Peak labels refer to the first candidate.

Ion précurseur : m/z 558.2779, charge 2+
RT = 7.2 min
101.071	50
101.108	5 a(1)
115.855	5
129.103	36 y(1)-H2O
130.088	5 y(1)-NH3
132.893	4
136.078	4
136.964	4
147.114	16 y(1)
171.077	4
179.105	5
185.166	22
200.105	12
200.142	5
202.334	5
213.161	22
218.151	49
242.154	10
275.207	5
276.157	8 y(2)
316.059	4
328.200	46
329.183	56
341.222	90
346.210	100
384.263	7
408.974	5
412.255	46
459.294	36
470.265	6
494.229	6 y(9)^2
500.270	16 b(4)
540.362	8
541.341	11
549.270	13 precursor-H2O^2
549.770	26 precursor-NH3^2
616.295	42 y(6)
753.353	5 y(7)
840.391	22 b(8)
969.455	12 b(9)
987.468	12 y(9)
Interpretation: KFSHPGGEEK - secure
PTMs: none | Chemical formula: C49H74N14O16 | Calculated monoisotopic mass: 1114.5407 Da | Precursor mass error: +0.5 ppm | Matched intensity: 27% | Cleavages seen: 5 of 9 | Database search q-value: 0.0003 | Observed mass: 1114.541 Da

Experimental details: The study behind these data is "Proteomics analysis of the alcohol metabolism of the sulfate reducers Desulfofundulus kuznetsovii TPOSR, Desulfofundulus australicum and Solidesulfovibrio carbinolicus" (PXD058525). The sample: material: cells; genotype: wild type; treatment: electron donor: methanol; dose: 20 mM; medium: sulfate basal medium with cobalt and vitamin B12; time: mid-exponential phase. Protease: trypsin. Acquisition details: instrument Orbitrap Exploris 480, fragmentation HCD.